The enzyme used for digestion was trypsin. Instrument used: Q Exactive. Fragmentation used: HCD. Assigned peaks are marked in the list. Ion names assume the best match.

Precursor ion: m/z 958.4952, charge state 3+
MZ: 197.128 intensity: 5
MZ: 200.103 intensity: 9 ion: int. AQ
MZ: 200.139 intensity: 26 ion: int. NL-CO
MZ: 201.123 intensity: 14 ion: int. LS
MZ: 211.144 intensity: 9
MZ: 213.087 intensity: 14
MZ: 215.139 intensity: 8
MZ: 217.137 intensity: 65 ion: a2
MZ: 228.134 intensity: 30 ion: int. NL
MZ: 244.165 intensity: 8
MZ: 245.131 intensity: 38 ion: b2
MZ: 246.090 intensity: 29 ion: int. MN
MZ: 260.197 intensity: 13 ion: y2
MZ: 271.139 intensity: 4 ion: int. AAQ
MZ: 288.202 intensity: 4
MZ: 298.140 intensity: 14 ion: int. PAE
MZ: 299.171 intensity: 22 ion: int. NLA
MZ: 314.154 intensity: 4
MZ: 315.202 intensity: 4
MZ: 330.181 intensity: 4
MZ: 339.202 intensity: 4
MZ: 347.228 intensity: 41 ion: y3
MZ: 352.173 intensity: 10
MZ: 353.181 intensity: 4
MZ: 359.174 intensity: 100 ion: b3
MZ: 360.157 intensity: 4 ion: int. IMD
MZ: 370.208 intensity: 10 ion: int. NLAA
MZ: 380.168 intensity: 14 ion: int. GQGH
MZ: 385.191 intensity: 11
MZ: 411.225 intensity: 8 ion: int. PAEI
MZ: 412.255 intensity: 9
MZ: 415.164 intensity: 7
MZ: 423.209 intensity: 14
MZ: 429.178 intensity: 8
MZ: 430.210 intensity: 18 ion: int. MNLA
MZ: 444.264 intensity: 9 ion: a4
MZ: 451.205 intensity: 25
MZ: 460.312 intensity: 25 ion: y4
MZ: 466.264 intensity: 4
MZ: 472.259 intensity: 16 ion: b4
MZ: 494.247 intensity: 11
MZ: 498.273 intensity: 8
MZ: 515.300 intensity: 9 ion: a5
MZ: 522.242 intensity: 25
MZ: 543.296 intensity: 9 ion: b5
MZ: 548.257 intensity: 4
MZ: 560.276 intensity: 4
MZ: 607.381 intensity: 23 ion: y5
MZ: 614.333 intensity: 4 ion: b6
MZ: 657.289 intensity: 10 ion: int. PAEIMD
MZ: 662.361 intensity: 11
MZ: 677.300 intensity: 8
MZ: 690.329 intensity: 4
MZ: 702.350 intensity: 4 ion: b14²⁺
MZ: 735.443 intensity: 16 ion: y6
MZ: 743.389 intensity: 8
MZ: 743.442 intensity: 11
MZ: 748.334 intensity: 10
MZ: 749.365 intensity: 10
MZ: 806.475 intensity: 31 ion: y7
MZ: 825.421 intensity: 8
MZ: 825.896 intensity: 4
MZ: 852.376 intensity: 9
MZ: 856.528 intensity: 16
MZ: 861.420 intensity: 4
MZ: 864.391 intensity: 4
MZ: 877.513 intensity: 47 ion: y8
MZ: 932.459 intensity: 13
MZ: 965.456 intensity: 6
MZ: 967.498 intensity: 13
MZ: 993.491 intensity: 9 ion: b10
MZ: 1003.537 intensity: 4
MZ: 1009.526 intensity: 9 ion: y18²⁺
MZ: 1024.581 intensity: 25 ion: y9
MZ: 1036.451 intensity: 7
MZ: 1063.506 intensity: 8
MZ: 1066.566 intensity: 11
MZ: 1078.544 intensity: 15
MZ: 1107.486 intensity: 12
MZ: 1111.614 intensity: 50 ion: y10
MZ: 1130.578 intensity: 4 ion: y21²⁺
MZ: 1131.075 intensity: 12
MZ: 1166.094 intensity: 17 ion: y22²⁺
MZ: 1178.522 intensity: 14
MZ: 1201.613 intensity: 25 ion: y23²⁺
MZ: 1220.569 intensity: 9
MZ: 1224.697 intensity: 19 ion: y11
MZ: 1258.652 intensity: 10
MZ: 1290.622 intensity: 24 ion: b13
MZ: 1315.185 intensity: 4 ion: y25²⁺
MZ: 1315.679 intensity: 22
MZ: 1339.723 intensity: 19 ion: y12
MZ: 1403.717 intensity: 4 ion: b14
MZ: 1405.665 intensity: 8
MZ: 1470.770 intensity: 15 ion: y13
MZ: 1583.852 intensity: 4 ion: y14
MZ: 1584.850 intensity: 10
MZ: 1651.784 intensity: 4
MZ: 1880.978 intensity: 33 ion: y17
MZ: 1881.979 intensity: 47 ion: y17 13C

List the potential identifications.
LMNLAAGQGHPAEIMDLSFAAQFLSLK, 99%

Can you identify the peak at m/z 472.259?
mz=472.259; ion=b4; description=the first 4 residues (LMNL), charge 1+

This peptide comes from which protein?
Adenosylhomocysteinase (ahcY, B5Y6W7, Coprothermobacter proteolyticus), residues 336 to 362.